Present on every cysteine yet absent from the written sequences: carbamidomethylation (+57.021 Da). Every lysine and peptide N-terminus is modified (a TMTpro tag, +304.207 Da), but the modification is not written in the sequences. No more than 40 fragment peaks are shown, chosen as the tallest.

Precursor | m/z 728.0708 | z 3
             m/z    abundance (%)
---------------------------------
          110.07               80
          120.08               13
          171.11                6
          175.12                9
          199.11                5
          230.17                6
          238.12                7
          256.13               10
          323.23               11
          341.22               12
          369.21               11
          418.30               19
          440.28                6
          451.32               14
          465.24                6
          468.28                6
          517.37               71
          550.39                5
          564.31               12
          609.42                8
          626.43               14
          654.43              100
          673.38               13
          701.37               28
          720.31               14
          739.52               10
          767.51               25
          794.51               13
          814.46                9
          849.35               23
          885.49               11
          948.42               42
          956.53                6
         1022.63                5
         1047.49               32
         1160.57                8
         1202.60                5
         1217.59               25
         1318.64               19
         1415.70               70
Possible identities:
1. LVHIPTGLVVECQQER (confident, 99%)
Mods: only the fixed ones
Calculated monoisotopic mass: 2181.1901 Da
Explained intensity: 77%
Backbone bonds with an ion: 12 of 15
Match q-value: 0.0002
Protein's organism: Rattus norvegicus
Measured neutral mass: 2181.191 Da
Order not shown by the fragments: C12-E15
Annotation: 110.07 [imm(H)] | 171.11 [int. GL] | 175.12 [y_1] | 199.11 [int. PT] | 238.12 [int. PTG-H2O] | 256.13 [int. PTG] | 369.21 [int. IPTG] | 418.30 [b_1] | 468.28 [int. PTGLV] | 517.37 [b_2] | 626.43 [a_3] | 654.43 [b_3] | 720.31 [y_5] | 739.52 [a_4] | 767.51 [b_4] | 849.35 [y_6] | 948.42 [y_7] | 1022.63 [b_7] | 1047.49 [y_8] | 1160.57 [y_9] | 1217.59 [y_10] | 1318.64 [y_11] | 1415.70 [y_12]

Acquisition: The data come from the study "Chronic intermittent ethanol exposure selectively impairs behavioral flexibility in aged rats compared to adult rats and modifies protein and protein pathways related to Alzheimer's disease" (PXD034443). The material is from Rattus norvegicus. Peptides were generated by digestion with trypsin. The data come from Q Exactive HF.